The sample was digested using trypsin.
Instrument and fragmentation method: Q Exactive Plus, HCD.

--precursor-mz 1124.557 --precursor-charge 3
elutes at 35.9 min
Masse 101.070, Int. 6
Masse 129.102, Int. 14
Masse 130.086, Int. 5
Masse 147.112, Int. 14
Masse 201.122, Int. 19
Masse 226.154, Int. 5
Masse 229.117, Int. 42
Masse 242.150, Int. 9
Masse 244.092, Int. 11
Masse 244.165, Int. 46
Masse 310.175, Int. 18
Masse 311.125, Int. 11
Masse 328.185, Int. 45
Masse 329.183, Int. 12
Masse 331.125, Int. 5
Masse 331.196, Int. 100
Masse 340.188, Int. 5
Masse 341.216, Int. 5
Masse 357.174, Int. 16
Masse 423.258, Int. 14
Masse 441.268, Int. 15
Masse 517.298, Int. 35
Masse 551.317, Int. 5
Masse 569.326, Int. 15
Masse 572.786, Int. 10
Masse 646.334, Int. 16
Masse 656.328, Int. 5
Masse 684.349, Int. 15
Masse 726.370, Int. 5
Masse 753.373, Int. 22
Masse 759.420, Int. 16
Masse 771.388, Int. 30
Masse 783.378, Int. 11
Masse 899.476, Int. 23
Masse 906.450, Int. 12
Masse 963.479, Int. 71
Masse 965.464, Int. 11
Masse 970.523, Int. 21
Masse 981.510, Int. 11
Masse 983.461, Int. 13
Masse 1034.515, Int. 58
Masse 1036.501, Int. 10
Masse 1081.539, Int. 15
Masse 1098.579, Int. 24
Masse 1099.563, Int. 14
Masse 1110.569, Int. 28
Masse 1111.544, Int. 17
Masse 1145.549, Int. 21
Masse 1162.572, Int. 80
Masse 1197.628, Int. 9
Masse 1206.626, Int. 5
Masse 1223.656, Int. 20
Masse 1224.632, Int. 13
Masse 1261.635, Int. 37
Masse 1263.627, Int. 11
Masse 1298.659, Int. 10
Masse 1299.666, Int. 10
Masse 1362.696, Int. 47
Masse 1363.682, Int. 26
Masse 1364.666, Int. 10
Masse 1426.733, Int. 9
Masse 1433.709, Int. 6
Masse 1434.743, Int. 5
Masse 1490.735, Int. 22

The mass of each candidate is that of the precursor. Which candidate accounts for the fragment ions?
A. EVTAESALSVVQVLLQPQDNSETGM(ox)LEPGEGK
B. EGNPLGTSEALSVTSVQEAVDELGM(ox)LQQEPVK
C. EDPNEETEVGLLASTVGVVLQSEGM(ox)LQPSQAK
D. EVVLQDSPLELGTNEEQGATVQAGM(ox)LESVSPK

Choice D (EVVLQDSPLELGTNEEQGATVQAGM(ox)LESVSPK).

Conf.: very strong, 99%
Peak assignments:
| m/z | ion |
|---|---|
| 101.07 | immonium Q |
| 129.10 | y1-H2O |
| 130.09 | y1-NH3 |
| 147.11 | y1 |
| 201.12 | a2 |
| 226.15 | y2-H2O |
| 229.12 | b2 |
| 242.15 | int LQ |
| 244.09 | int QD |
| 244.17 | y2 |
| 310.18 | b3-H2O |
| 328.19 | b3 |
| 329.18 | int TVQ |
| 331.13 | int QDS |
| 331.20 | y3 |
| 340.19 | int PLE |
| 341.22 | int VLQ |
| 357.17 | int LQD |
| 423.26 | b4-H2O |
| 441.27 | b4 |
| 517.30 | y5 |
| 551.32 | b5-H2O |
| 569.33 | b5 |
| 572.79 | y11-H2O 2+ |
| 646.33 | y6 |
| 684.35 | b6 |
| 753.37 | b7-H2O |
| 759.42 | y7 |
| 771.39 | b7 |
| 899.48 | y9-CH4SO |
| 906.45 | y8 |
| 963.48 | y9 |
| 981.51 | b9 |
| 1034.52 | y10 |
| 1081.54 | y31 3+ |
| 1098.58 | y11-CH4SO |
| 1110.57 | b10 |
| 1145.55 | y11-NH3 |
| 1162.57 | y11 |
| 1206.63 | b11-NH3 |
| 1223.66 | b11 |
| 1261.64 | y12 |
| 1263.63 | b12-NH3 |
| 1362.70 | y13 |
| 1363.68 | b13-H2O |
| 1364.67 | b13-NH3 |
| 1433.71 | y14 |
| 1490.74 | y15 |